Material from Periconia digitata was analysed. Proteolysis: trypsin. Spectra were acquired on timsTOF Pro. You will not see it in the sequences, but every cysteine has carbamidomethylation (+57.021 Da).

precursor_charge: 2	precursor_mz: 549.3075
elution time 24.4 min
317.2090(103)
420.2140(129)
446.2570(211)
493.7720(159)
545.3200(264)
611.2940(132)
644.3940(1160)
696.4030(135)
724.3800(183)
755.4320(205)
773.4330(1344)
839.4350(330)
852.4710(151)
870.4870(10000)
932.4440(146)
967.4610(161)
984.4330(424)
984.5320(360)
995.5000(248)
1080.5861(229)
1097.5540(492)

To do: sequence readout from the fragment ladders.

The precursor ion at m/z 549.3075 carries charge 2+, so its neutral mass is 1096.600 Da.

y ladder as read from the C-terminus, with water plus a proton (19.018) as the base:
y ion 446.2570: +427.2392 = an unresolved gap
y ion 545.3200: +99.0630 = V
y ion 644.3940: +99.0740 = V
y ion 773.4330: +129.0390 = E
y ion 870.4870: +97.0540 = P
y ion 984.5320: +114.0450 = N
From the end of the y ladder to the whole peptide (MH+): 113.08 = L/I

These steps get as far as LNPEVV<427.2392>, leaving the gaps open. Mass does not tell L from I, so L stands for either.

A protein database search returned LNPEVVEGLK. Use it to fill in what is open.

EGLK accounts for the 427.2392 gap (calc. 427.243).
Total: 1096.613 Da calculated, 1096.600 Da from the precursor.

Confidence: near certain
What each peak is: y4 at 446.2570; y5 at 545.3200; y6 at 644.3940; y7-H2O at 755.4320; y7 at 773.4330; y8-H2O at 852.4710; y8 at 870.4870; y9 at 984.5320